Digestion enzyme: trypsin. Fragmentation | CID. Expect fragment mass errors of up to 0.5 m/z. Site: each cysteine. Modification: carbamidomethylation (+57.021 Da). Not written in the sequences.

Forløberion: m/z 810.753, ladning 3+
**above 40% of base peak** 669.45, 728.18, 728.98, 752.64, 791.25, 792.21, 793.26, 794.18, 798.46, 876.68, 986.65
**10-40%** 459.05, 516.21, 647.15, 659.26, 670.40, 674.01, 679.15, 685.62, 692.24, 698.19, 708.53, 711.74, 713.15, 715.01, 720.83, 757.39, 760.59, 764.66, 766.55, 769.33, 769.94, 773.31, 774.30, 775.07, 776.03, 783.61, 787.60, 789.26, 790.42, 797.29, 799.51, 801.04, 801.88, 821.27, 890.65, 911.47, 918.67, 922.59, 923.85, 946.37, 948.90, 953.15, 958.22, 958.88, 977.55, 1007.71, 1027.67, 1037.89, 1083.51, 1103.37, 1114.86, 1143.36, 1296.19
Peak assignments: 669.45 [y6], 798.46 [y7 +E], 911.47 [y8 +L], 720.83 [y13^2], 876.68 [y16^2 +DPV], 958.22 [y17^2 +Y], 986.65 [y18^2 +G], 459.05 [b4], 516.21 [b5 +G], 679.15 [b6 +Y], 1103.37 [b10], 760.59 [b14^2], 670.40 [y6 iso1], 799.51 [y7 iso1]
Interpretation: [Gln->pyro-Glu]-QALYGYDPVLTEADLEPNIVVK
Reliability: probable, 90%
Mods: cyclisation to pyroglutamate on the N-terminus; Formula: C112H172N24O36; Monoisotopic mass: 2429.2366 Da; Intensity explained: 28%; Bond coverage: 8 of 21; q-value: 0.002; Observed mass: 2429.237 Da; Residues whose order the peaks leave open: Q1-Y4, D7-V9, T11-D14, P17-K22